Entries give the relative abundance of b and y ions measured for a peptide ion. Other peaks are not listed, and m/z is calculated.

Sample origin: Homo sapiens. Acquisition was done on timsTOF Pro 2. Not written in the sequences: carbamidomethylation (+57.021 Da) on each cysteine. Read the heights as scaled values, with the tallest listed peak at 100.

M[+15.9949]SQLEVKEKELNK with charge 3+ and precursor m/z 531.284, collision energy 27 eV
363.1333	38	b3
374.2398	51	y3
476.2173	53	b4
494.2953	56	y8²⁺
503.2824	20	y4
558.8166	66	y9²⁺
605.2599	56	b5
615.3586	100	y10²⁺
631.3774	55	y5
679.3879	72	y11²⁺
722.9039	35	y12²⁺
723.3689	8	b12²⁺
760.4199	55	y6
888.5149	21	y7
1116.6259	19	y9

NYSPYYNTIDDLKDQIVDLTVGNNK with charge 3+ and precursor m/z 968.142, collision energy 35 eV
278.1135	100	b2
365.1456	35	b3
375.1987	31	y3
632.3362	30	y6
788.3250	19	b6
860.4472	51	y8
915.9127	12	b15²⁺
959.5156	26	y9
972.4547	39	b16²⁺
1003.4156	12	b8
1021.9889	32	b17²⁺
1058.0500	24	y19²⁺
1116.4996	39	b9
1139.5817	31	y20²⁺
1200.6583	31	y11
1221.1134	38	y21²⁺
1269.6398	24	y22²⁺
1313.1558	70	y23²⁺

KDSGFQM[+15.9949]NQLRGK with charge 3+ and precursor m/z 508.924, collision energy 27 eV
244.1292	64	b2
301.1927	48	y5²⁺
358.2141	40	y6²⁺
360.2354	46	y3
388.1827	46	b4
431.7318	54	y7²⁺
473.3195	61	y4
535.2511	62	b5
569.2953	43	y9²⁺
583.2690	70	b10²⁺
597.8060	33	y10²⁺
601.3780	53	y5
641.3221	69	y11²⁺
663.3097	62	b6
689.8303	82	b12²⁺
698.8355	100	y12²⁺
715.4210	66	y6
810.3451	35	b7
862.4564	50	y7
924.3880	32	b8
990.5150	34	y8
1052.4465	16	b9

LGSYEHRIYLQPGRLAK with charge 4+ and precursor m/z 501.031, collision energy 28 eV
321.2083	28	y6²⁺
385.2376	3	y7²⁺
422.2090	24	b7²⁺
478.7511	15	b8²⁺
523.3113	10	y9²⁺
544.3566	25	y5
550.2507	5	b5
560.2827	12	b9²⁺
579.8533	22	y10²⁺
616.8248	11	b10²⁺
641.4093	100	y6
657.9039	17	y11²⁺
726.4333	53	y12²⁺
729.3804	12	b12²⁺
769.4679	16	y7
790.9547	11	y13²⁺
843.4108	9	b7
872.4863	12	y14²⁺
882.5519	15	y8
1045.6152	10	y9
1119.5582	12	b9

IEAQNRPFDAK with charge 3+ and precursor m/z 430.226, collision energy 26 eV
333.1768	54	y3
442.2296	43	b4
480.2453	78	y4
488.2540	25	y8²⁺
523.7725	100	y9²⁺
577.2980	21	y5
588.2938	67	y10²⁺
733.3992	49	y6
847.4421	54	y7
975.5007	37	y8

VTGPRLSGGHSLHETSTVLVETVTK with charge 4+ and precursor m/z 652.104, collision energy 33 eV
248.1605	27	y2
347.2289	25	y3
448.2766	23	y4
481.7620	17	b10²⁺
525.2780	20	b11²⁺
577.3192	37	y5
581.8200	10	b12²⁺
650.3495	34	b13²⁺
676.3876	100	y6
711.4148	21	b7
714.8707	52	b14²⁺
765.3946	28	b15²⁺
789.4716	34	y7
808.9106	21	b16²⁺
822.4462	10	y15²⁺
859.4344	24	b17²⁺
888.5400	25	y8
890.9756	30	y16²⁺
908.9686	30	b18²⁺
962.5167	12	b10
965.5107	13	b19²⁺
989.5878	12	y9
991.5131	8	y19²⁺
1015.0449	22	b20²⁺
1076.6198	13	y10
1162.6327	28	b12
1299.6917	5	b13

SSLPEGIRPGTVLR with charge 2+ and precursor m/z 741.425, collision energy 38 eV
387.2714	39	y3
545.3406	49	y5
642.3933	100	y6
840.4574	20	b8
968.6000	9	y9
1095.5793	48	b11
1194.6477	52	b12
1307.7318	60	b13
1307.7794	42	y12

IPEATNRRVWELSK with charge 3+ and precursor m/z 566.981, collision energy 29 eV
234.1448	45	y2
347.2289	25	y3
469.7620	43	b8²⁺
476.2715	22	y4
644.8597	22	y10²⁺
662.3508	24	y5
676.8571	63	b11²⁺
680.3782	47	y11²⁺
733.3992	51	b12²⁺
744.8995	100	y12²⁺
761.4192	32	y6
776.9152	36	b13²⁺
782.4155	21	b7
793.4259	100	y13²⁺
917.5203	13	y7